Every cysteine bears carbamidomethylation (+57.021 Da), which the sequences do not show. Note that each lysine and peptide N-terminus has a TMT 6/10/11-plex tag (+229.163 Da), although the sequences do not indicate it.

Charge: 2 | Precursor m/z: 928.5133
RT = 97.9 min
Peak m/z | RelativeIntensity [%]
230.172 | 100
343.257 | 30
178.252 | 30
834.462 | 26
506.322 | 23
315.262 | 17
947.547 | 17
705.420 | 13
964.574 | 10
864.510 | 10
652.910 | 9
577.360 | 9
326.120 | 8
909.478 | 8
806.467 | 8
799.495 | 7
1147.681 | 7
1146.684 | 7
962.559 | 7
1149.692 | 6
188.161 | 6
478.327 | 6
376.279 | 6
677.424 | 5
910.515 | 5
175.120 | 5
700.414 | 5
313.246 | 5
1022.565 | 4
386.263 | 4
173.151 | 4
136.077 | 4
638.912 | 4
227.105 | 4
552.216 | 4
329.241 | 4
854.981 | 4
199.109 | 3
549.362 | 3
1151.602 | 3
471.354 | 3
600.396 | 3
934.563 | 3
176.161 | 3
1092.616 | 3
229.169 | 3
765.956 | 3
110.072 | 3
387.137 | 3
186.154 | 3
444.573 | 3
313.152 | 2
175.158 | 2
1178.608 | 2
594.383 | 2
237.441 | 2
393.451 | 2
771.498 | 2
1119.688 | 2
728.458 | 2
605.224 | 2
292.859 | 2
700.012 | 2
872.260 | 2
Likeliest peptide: LYAQELKPECF 99%
Molecular formula: C80[13C]8H136N16[15N]2O23S
Monoisotopic mass: 1854.9956 Da
Mass error: +8.9 ppm
Share of listed intensity explained: 61%
Bonds covered: 8 of 10
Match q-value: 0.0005
Taxon: Desulfitobacterium hafniense
Neutral mass: 1855.012 Da
Residues the ladder does not order: P8-E9, C10-F11
Labelled peaks:
230.172 whole tag
343.257 b(1)
834.462 b(5)
506.322 b(2)
315.262 a(1)
947.547 b(6)
705.420 b(4)
652.910 b(7)^2+
577.360 b(3)
326.120 y(2)
909.478 y(5)
806.467 a(5)
478.327 a(2)
677.424 a(4)
1022.565 y(6)
136.077 imm Y
552.216 y(4)
549.362 a(3)
1151.602 y(7)
600.396 int. ELK
765.956 b(9)^2+
387.137 int. PEC
728.458 int. QELK

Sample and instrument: Species: Desulfitobacterium hafniense DCB-2. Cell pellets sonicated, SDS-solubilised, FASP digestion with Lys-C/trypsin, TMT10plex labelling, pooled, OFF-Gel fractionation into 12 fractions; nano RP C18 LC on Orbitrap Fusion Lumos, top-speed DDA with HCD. Experimental condition: strain: DCB-2; material: cells; extract: OFF-Gel peptide fraction; fraction: 02. Proteolytic enzyme: trypsin. Fragmentation: HCD; instrument: Orbitrap Fusion Lumos.